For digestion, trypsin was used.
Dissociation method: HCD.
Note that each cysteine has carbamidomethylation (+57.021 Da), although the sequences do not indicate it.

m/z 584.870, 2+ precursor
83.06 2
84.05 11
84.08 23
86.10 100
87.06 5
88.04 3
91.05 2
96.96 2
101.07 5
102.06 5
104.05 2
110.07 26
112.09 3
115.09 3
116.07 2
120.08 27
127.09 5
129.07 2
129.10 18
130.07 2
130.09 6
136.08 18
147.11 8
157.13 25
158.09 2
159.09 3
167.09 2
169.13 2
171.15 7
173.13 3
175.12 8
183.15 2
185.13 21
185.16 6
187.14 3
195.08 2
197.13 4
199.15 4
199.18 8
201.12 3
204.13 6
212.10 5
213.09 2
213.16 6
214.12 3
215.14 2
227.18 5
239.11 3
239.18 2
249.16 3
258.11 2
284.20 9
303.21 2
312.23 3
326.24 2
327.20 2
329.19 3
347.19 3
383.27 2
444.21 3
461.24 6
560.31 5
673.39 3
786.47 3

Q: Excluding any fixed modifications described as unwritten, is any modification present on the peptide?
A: Yes, record methylation on E9.

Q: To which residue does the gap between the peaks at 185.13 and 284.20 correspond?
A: With a residue mass of 99.07, valine (V) matches the gap of 99.07.

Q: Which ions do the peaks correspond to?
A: y1 +K 147.11, y2 +G 204.13, y3 +E[Methyl] 347.19, y4 +N 461.24, y5 +V 560.31, y6 +L 673.39, y7 +L 786.47, b2 +AI 185.13, b3 +V 284.20, b4 +V 383.27, y1-H2O 129.10, y1-NH3 130.09, y3-H2O 329.19, y4-NH3 444.21, a2 157.13, int. VV-CO 171.15, int. IV-CO 185.16, int. VV 199.15, int. LL-CO 199.18, int. IV 213.16, int. VN 214.12, int. LL 227.18, int. NE[Methyl] 258.11, int. IVV 312.23, int. VLL 326.24, int. LVN 327.20, immonium K-NH3 84.08, immonium L/I 86.10, immonium N 87.06

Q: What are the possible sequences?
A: AIVVLLVNE[Methyl]GK (prob. 0.90)

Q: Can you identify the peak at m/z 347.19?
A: mz=347.19; ion=y3; description=the last 3 residues (EGK), charge 1+

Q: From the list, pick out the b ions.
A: b2, b3 and b4.

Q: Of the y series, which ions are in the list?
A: y1, y2, y3, y4, y5, y6 and y7.

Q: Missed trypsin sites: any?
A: Count: 0.